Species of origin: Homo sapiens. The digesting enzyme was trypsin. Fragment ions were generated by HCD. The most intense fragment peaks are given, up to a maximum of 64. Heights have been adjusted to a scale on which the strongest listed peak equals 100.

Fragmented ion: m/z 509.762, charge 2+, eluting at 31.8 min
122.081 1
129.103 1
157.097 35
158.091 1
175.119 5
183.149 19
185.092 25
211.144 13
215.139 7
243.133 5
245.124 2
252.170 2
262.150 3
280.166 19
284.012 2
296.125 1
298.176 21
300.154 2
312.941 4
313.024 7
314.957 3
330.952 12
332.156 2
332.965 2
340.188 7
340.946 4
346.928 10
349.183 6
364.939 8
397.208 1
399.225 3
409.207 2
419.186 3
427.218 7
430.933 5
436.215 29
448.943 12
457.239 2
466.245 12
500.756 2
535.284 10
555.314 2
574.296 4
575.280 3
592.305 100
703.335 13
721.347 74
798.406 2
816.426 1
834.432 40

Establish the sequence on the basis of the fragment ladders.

With a charge of 2+, the precursor at m/z 509.762 amounts to 1017.509 Da as a neutral molecule.

y ions: C-terminus first, starting mass water plus a proton (19.018):
y1 175.119: +156.101 = R
y2 262.150: +87.031 = S
y3 349.183: +87.033 = S
y4 436.215: +87.032 = S
y5 535.284: +99.069 = V
y6 592.305: +57.021 = G
y7 721.347: +129.042 = E
y8 834.432: +113.085 = L/I
End of the y ladder to MH+: 184.08 = possibly P + S (order not shown)

b series, reading in from the N-terminus, initial value a proton (1.007):
b2 185.092: +184.085 = possibly P + S (order not shown)
b3 298.176: +113.084 = L/I
b4 427.218: +129.042 = E

From these steps alone: {184.085}LEGVSSSR. I and L are not distinguished.

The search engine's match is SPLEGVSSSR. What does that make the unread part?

Gap 184.085 -> SP (184.085)
Calculated mass 1017.509 Da; observed 1017.509 Da.

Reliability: high, 99%
What each peak is: a2 (157.097), y1-NH3 (158.091), y1 (175.119), internal PL-CO (183.149), b2 (185.092), internal PL (211.144), internal LE-CO (215.139), internal LE (243.133), y2-NH3 (245.124), y2 (262.150), b3-H2O (280.166), b3 (298.176), internal LEG (300.154), y3-NH3 (332.156), internal PLE (340.188), y3 (349.183), internal PLEG (397.208), a4 (399.225), b4-H2O (409.207), y4-NH3 (419.186), b4 (427.218), y4 (436.215), y9-H2O^2 (457.239), y9^2 (466.245), parent-H2O^2 (500.756), y5 (535.284), y6-H2O (574.296), y6-NH3 (575.280), y6 (592.305), y7-H2O (703.335), y7 (721.347), y8-H2O (816.426), y8 (834.432)